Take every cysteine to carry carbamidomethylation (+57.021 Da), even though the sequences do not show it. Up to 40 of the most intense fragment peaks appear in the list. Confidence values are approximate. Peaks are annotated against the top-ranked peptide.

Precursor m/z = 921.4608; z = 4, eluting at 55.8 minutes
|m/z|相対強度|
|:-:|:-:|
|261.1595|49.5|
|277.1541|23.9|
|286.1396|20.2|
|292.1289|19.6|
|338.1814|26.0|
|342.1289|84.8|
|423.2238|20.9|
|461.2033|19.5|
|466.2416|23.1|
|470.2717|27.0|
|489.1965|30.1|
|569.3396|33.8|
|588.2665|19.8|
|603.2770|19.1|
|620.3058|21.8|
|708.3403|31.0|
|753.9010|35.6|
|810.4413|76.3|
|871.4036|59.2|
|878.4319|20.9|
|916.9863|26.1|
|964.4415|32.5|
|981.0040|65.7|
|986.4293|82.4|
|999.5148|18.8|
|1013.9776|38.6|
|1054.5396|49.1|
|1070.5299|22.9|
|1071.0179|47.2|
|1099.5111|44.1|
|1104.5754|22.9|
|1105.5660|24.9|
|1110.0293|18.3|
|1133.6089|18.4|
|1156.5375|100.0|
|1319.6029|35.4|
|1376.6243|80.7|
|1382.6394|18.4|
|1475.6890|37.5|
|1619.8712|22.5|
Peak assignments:
286.1396	int. GLD
292.1289	int. QY
338.1814	y2
342.1289	int. PDE
466.2416	y3
470.2717	b4
489.1965	int. PDEF
569.3396	b5
588.2665	int. PDEFV
708.3403	y5
753.9010	b13(2+)
810.4413	b14(2+)
871.4036	y6
981.0040	b17(2+)
986.4293	y7
1054.5396	b18(2+)
1099.5111	y8
1156.5375	y9
1319.6029	y10
1376.6243	y11
1475.6890	y12
1619.8712	b14
Top hit: RVVDVKVDYVGFEIPDEFVVGYGLDYNQQYR isolated at M+1
Chance of being right: 0.90
Elemental formula: C170H249N41O51
Theoretical neutral mass: 3680.8151 Da
Neutral mass: 3681.814 Da (M+1 peak)
Residues the ladder does not order: R1-D4, K6-E13, P15-E17, N27-Q28, Y30-R31

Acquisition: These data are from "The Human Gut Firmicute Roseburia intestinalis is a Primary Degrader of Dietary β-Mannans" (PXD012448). Species of origin: Roseburia intestinalis L1-82. Recorded for this sample: strain: L1-82; genome: PRJNA30005; medium: YCFA with 0.5% glucose; time: mid-exponential phase. The sample was digested using trypsin. Setup: Q Exactive, HCD.